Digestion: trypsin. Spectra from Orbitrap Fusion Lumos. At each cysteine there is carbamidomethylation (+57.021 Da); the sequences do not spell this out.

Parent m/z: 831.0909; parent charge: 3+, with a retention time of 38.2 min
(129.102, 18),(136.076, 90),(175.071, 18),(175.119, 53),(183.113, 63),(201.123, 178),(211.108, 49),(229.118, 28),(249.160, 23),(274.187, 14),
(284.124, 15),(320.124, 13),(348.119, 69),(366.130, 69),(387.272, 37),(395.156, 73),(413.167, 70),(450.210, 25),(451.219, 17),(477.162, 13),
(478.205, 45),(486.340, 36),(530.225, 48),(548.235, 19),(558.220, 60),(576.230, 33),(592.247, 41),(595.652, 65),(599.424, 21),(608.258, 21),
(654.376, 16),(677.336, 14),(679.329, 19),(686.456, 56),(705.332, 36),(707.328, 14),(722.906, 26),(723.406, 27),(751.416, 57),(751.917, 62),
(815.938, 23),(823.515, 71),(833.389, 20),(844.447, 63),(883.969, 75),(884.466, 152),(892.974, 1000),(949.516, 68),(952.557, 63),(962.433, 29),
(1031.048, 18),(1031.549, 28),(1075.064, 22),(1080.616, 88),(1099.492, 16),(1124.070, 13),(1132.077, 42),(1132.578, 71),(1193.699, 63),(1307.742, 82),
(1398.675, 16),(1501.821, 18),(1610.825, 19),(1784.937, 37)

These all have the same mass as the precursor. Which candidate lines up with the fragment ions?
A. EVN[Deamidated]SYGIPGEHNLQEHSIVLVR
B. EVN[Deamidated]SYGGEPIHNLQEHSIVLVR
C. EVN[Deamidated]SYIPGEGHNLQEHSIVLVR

The answer is C. Per candidate, the matched b and y ions number 18 for A, 17 for B and 24 for C.

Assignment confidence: high, 85%
Peaks accounted for:
y1 +R: 175.119
y2 +V: 274.187
y3 +L: 387.272
y4 +V: 486.340
y5 +I: 599.424
y6 +S: 686.456
y7 +H: 823.515
y8 +E: 952.557
y9 +Q: 1080.616
y10 +L: 1193.699
y11 +N: 1307.742
y11^2: 654.376
y12^2 +H: 722.906
y13 +G: 1501.821
y13^2: 751.416
y14^2 +E: 815.938
y15^2 +G: 844.447
y16 +P: 1784.937
y16^2: 892.974
y17^2 +I: 949.516
y18^2 +Y: 1031.048
y20^2 +N[Deamidated]S: 1132.077
b2 +EV: 229.118
b6: 707.328
y16-H2O^2: 883.969
y16-NH3^2: 884.466
b2-H2O: 211.108
b4-H2O: 413.167
b5-H2O: 576.230
a2: 201.123
a6: 679.329
PGE internal: 284.124
N[Deamidated]SY-H2O internal: 348.119
N[Deamidated]SY internal: 366.130
PGEGH internal: 478.205
PGEGHN internal: 592.247
Imm-Y: 136.076
y12^2 13C: 723.406
y13^2 13C: 751.917
y18^2 13C: 1031.549
y20^2 13C: 1132.578